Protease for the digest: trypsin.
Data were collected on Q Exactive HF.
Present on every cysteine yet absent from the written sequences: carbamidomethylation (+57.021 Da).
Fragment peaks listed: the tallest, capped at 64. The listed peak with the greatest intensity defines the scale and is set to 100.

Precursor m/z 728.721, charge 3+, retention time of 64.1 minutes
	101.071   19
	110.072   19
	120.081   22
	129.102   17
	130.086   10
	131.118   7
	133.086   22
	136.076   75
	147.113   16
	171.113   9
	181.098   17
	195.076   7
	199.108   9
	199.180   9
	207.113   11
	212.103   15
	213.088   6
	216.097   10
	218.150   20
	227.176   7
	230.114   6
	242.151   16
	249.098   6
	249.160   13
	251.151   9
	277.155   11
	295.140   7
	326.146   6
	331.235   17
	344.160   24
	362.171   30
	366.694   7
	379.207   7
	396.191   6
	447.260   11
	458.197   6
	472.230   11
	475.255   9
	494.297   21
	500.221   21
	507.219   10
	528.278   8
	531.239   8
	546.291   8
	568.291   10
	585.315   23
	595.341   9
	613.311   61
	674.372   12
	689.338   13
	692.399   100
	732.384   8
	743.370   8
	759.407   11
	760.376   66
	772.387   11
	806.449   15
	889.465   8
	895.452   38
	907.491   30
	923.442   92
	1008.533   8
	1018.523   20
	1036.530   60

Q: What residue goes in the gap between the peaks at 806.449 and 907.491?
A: The peaks are 101.042 apart, matching threonine (T) with residue mass 101.048.

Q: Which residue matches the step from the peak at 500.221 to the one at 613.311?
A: Gap: 113.090 | Match: leucine or isoleucine (L/I) | Residue mass: 113.084

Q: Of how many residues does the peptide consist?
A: Its length is 18 residues.

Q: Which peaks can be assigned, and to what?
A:
101.071,immonium Q
110.072,immonium H
120.081,immonium F
129.102,y1-18
130.086,y1-17
136.076,immonium Y
147.113,y1
171.113,int. PT-28
181.098,int. PT-18
199.108,int. PT
199.180,int. LL-28
207.113,a2
212.103,int. NP
216.097,int. TN
218.150,y2
227.176,int. LL
230.114,int. QT
242.151,int. LQ
249.160,int. YL-28
251.151,int. HL
277.155,int. YL
326.146,int. QTN-18
331.235,y3
344.160,int. QTN
362.171,int. PTY
379.207,int. QHL
472.230,a4
475.255,int. PTYL
494.297,y4
500.221,b4
546.291,int. PTYLA
585.315,a5
595.341,y5
613.311,b5
692.399,y6
732.384,a6
760.376,b6
806.449,y7
895.452,a7
907.491,y8
923.442,b7
1008.533,a8
1018.523,b8-18
1036.530,b8

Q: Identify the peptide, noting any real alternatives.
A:
#1 AYQHLFYLLQTNPTYLAK (confidence 99%)

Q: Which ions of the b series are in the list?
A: b4, b5, b6, b7 and b8.

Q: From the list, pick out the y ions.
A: y1, y2, y3, y4, y5, y6, y7 and y8.

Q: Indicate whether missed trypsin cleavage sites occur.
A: There are none.

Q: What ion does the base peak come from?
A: Peak at m/z 692.399, assigned y6: the last 6 residues (PTYLAK), charge 1+.